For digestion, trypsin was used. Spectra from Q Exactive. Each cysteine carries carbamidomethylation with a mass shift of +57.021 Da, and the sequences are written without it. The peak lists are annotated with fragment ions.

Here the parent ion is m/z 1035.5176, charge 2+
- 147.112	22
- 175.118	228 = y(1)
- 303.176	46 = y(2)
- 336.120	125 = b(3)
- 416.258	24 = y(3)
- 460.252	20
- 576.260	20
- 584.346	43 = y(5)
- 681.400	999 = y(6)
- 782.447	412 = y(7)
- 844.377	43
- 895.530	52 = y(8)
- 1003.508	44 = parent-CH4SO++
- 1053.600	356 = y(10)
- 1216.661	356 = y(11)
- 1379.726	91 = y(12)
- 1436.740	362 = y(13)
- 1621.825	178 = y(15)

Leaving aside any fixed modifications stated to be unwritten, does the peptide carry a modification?
Yes, specifically oxidation on M3.

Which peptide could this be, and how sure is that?
TSM[Oxidation]IGQGYYGTITPPAIQR
ID confidence: near certain, 99%

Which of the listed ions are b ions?
b3.